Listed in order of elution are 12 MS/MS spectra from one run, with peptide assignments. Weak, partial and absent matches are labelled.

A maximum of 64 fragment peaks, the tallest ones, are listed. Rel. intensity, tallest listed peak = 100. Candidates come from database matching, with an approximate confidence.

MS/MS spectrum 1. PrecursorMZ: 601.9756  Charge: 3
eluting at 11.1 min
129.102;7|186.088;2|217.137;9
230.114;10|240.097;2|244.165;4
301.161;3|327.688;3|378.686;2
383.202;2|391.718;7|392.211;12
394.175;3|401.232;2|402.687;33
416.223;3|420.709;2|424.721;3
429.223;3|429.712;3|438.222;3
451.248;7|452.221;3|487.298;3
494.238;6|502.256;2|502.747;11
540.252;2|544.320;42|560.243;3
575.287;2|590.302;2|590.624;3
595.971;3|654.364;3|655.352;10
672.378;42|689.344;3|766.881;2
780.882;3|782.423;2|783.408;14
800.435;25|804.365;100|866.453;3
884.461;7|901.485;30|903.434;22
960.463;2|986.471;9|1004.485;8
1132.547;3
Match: no reliable match

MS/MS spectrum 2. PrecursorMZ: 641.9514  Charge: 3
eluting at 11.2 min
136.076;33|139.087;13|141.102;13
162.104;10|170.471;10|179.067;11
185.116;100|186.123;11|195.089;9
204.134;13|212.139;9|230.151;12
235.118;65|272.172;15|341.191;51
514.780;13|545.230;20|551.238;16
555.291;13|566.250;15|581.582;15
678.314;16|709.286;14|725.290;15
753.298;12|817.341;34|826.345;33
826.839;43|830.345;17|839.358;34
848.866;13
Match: no confident match

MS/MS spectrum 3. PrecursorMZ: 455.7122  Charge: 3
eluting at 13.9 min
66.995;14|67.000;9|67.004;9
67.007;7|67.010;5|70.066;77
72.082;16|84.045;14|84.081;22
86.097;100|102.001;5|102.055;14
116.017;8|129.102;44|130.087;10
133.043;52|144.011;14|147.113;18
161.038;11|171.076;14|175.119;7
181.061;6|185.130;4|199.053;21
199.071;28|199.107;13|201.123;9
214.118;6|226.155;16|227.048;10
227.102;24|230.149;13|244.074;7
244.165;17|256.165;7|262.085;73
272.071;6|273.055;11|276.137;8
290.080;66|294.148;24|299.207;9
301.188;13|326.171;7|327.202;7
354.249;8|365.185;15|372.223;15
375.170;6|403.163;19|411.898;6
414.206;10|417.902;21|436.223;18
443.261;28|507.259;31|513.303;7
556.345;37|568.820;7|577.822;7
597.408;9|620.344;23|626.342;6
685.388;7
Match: unknown
Several fragments fit a peptide of similar m/z: C[+57.0215]ELAAAM[+15.9949]K, 2+, precursor 455.21. Ions: y1 147.11, b2 290.08, y2 294.15, y3 365.19, b3 403.16, y4 436.22, y5 507.26, y6 620.34

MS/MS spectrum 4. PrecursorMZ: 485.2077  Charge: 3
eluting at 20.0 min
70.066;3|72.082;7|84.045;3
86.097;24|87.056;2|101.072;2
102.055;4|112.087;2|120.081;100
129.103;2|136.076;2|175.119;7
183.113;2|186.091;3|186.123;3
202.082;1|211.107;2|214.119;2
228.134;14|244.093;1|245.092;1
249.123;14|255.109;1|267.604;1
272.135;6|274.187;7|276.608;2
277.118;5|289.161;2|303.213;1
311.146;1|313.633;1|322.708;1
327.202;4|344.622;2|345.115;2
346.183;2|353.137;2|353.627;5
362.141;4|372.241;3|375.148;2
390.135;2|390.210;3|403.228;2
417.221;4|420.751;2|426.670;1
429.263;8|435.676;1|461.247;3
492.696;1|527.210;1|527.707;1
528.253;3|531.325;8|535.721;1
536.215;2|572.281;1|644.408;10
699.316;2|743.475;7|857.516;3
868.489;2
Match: no peptide assigned
Several fragments fit a peptide of similar m/z: INVIKEVR, 2+, precursor 485.80. Ions: y1 175.12, b2 228.13, y2 274.19, b3 327.20, y3 403.23, y4 531.33, y5 644.41, y6 743.48, y7 857.52

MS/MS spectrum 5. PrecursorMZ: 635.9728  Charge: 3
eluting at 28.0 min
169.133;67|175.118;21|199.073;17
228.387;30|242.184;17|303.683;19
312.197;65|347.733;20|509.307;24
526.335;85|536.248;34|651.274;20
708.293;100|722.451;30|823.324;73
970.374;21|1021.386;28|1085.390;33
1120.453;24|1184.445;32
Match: IKVANPVVDM[+15.9949]DGDEMTR (prob. 99%)
Calculated monoisotopic mass: 1904.8972 Da
Taxon: Caulobacter vibrioides
Stretches of unproven order: I1-K2, V3-N5, E14-T16
Marked peaks:
169.133;67 none|175.118;21 y1|199.073;17 none
228.387;30 none|242.184;17 b2|303.683;19 b6-NH3(2+)
312.197;65 b6(2+)|347.733;20 none|509.307;24 b5-NH3
526.335;85 b5|536.248;34 y4|651.274;20 y5
708.293;100 y6|722.451;30 b7|823.324;73 y7
970.374;21 y8|1021.386;28 y9-CH4SO|1085.390;33 y9
1120.453;24 y10-CH4SO|1184.445;32 y10

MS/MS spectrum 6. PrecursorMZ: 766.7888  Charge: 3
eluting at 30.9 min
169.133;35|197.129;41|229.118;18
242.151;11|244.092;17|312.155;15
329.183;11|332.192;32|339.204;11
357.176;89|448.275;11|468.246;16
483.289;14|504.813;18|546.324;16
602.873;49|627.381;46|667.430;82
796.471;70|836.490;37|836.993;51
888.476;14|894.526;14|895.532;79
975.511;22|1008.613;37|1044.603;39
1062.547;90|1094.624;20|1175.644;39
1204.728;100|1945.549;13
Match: unknown

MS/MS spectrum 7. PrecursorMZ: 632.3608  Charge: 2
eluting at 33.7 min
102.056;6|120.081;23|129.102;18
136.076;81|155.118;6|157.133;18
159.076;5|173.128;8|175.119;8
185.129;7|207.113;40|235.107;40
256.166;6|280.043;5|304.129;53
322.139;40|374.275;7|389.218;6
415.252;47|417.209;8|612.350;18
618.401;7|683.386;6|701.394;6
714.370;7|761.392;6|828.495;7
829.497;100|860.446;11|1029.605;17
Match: unidentified

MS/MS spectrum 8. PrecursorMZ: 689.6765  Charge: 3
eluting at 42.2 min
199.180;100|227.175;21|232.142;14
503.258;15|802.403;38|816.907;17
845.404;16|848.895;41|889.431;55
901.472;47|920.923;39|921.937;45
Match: ILSGPGM[+15.9949]EDLHVDLAAAEGR (prob. 90%)
Calculated monoisotopic mass: 2066.0103 Da
Taxon: Caulobacter vibrioides
Stretches of unproven order: S3-G4, P5-H11, D13-A15, A16-E18, G19-R20
Marked peaks:
199.180;100 a2|227.175;21 b2|232.142;14 y2
503.258;15 y5|802.403;38 y8|816.907;17 y16-CH4SO(2+)
845.404;16 none|848.895;41 y16(2+)|889.431;55 none
901.472;47 y9|920.923;39 y18(2+)|921.937;45 none

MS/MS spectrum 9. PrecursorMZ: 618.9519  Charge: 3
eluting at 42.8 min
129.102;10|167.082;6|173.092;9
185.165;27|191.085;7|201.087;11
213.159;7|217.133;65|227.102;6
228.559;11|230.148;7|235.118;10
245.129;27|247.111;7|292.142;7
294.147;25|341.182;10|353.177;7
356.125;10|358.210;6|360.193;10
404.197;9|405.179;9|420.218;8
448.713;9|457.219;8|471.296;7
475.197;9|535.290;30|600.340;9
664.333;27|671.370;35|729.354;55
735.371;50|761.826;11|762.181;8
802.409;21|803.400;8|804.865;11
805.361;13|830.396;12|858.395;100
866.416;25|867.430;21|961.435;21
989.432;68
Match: ATDRVADEMMAELQM[+15.9949]K (prob. 99%)
Calculated monoisotopic mass: 1853.8322 Da
Taxon: Caulobacter vibrioides
Stretches of unproven order: A1-T2, D3-D7, L13-Q14, M15-K16
Marked peaks:
129.102;10 y1-H2O|167.082;6 none|173.092;9 b2
185.165;27 none|191.085;7 none|201.087;11 int AE
213.159;7 none|217.133;65 none|227.102;6 none
228.559;11 none|230.148;7 y2-CH4SO|235.118;10 none
245.129;27 none|247.111;7 none|292.142;7 none
294.147;25 y2|341.182;10 none|353.177;7 none
356.125;10 none|358.210;6 y3-CH4SO|360.193;10 none
404.197;9 y3-H2O|405.179;9 y3-NH3|420.218;8 none
448.713;9 none|457.219;8 none|471.296;7 y4-CH4SO
475.197;9 none|535.290;30 y4|600.340;9 none
664.333;27 y5|671.370;35 y6-CH4SO|729.354;55 b7
735.371;50 y6|761.826;11 none|762.181;8 none
802.409;21 y7-CH4SO|803.400;8 none|804.865;11 none
805.361;13 none|830.396;12 a8|858.395;100 b8
866.416;25 y7|867.430;21 none|961.435;21 a9
989.432;68 b9

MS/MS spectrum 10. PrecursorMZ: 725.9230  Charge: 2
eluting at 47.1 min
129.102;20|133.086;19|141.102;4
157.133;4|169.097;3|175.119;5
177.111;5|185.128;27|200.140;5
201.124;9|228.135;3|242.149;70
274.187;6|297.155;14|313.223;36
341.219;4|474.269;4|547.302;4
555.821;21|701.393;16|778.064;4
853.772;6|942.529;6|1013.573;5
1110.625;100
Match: VTHEIKGVLEVAR (prob. 40%)
Marked peaks:
129.102;20 none|133.086;19 none|141.102;4 none
157.133;4 none|169.097;3 none|175.119;5 y1
177.111;5 none|185.128;27 none|200.140;5 none
201.124;9 b2|228.135;3 none|242.149;70 none
274.187;6 none|297.155;14 none|313.223;36 none
341.219;4 none|474.269;4 y4|547.302;4 none
555.821;21 none|701.393;16 none|778.064;4 none
853.772;6 none|942.529;6 none|1013.573;5 none
1110.625;100 none

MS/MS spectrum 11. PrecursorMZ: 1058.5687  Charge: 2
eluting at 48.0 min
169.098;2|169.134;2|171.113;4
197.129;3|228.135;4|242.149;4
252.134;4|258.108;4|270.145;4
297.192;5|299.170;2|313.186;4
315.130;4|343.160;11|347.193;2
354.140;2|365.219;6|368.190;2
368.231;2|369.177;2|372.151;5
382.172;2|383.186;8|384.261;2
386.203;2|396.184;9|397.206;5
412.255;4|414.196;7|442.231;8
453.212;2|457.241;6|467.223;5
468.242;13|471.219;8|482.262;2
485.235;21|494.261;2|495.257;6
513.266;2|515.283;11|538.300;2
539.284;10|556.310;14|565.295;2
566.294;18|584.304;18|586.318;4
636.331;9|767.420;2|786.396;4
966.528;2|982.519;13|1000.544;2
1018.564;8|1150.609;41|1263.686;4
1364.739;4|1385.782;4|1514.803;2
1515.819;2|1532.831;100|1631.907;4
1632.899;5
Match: unidentified

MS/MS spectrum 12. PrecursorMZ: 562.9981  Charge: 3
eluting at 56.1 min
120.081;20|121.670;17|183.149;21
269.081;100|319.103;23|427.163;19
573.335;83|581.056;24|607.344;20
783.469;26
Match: VEPLAPPISPLPVTTR (prob. 60%)
Marked peaks:
120.081;20 none|121.670;17 none|183.149;21 none
269.081;100 none|319.103;23 none|427.163;19 none
573.335;83 y5|581.056;24 none|607.344;20 b6
783.469;26 y7

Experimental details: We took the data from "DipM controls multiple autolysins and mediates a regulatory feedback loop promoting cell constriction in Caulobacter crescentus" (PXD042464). The sample was prepared from Caulobacter vibrioides. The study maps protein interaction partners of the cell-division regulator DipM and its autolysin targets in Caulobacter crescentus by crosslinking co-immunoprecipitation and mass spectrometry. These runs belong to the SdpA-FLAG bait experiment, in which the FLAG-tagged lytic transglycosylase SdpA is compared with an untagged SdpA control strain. Experimental condition: strain: NA1000 derivative; material: cells; extract: anti-FLAG co-immunoprecipitation after formaldehyde crosslinking. Protease: trypsin. Precursors were fragmented using HCD; instrument: Q Exactive Plus.